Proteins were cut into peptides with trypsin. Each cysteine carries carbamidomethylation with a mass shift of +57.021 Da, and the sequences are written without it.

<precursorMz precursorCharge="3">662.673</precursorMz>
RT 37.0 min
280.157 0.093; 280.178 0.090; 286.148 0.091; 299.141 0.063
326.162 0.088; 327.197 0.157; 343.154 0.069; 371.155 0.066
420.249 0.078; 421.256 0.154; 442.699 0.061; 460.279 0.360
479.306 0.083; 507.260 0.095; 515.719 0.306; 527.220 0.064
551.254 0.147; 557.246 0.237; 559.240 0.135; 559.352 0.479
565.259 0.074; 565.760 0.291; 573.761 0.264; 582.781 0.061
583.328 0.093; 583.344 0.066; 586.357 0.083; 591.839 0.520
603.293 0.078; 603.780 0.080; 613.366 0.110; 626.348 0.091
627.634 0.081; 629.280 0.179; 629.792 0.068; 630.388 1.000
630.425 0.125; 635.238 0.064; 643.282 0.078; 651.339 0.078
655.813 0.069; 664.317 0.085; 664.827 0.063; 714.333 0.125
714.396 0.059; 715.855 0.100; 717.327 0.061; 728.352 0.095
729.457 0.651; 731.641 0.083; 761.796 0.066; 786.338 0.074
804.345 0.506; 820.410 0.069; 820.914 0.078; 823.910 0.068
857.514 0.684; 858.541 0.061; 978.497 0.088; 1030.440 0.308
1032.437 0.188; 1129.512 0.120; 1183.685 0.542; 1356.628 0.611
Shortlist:
- RTEGDTGSPEVQVAVLTAR: high, 99%
Modified residues: none
Explained intensity: 64%
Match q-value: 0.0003
Neutral mass: 1984.997 Da
Specificity: one end was not made by the enzyme
Interpreted peaks: 630.388 [y6] | 857.514 [y8] | 729.457 [y7] | 1356.628 [b13] | 591.839 [y11(2+)] | 804.345 [b8] | 559.352 [y5] | 460.279 [y4] | 1030.440 [b10] | 515.719 [b10(2+)] | 629.280 [b12(2+)] | 327.197 [int(VQV)] | 559.240 [b5] | 714.333 [b14(2+)] | 1129.512 [b11] | 613.366 [y6-NH3] | 583.328 [y11-NH3(2+)] | 626.348 [y12-H2O(2+)] | 280.178 [y5(2+)] | 420.249 [y8-H2O(2+)] | 820.914 [b16(2+) isotope] | 565.259 [b11(2+)] | 786.338 [b8-H2O] | 820.410 [b16(2+)] | 371.155 [int(GSPE)] | 442.699 [b9-NH3(2+)] | 717.327 [b7] | 714.396 [y14(2+)]